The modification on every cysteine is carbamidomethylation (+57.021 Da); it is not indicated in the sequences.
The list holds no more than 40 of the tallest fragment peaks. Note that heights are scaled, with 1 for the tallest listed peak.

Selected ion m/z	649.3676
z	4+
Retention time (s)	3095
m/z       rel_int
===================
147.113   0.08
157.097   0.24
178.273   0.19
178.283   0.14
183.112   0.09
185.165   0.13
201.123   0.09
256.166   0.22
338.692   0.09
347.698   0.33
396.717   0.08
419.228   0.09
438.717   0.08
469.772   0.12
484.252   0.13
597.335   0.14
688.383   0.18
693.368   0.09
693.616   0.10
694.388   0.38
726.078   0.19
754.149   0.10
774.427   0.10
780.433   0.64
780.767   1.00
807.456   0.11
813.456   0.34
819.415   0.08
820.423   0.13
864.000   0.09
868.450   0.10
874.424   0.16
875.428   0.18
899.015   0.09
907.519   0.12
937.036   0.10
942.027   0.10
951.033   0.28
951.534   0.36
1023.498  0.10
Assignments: 147.113 y1 +K; 484.252 y4 +EAH; 597.335 y5 +L; 694.388 y6 +P; 347.698 y6++; 868.450 y8 +SS; 688.383 y19+++; 726.078 y20+++ +I; 780.433 y21+++ +Y; 813.456 y22+++ +V; 157.097 b1 +(+43.01)-L; 256.166 b2 +V; 419.228 b3 +Y; 807.456 b14++; 864.000 b15++ +I; 907.519 b16++ +S; 951.033 b17++ +S; 338.692 y6-H2O++; 774.427 y15-NH3++; 942.027 b17-H2O++; 183.112 IS-H2O internal; 201.123 IS internal; 780.767 y21+++ 13C; 951.534 b17++ 13C
Putative peptide: (+43.01)-LVYILNRDAAARLTISSPLEAHK 0.90
Mods: carbamylation on the N-terminus
Elemental formula: C115H192N34O34
Theoretical neutral mass: 2593.4340 Da
Cleavages seen: 11 of 22
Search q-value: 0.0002
Residues the ladder does not order: L5-T14, E20-H22

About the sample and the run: Species listed for the study: Homo sapiens and Mus musculus. PAC digest on HILIC beads (KingFisher) with trypsin; nanoLC on 25 cm Aurora C18 column, 70 min gradient; Orbitrap Fusion Lumos, DIA mode (45 windows). Enzyme: trypsin. How were the spectra acquired? On Orbitrap Fusion Lumos, using HCD.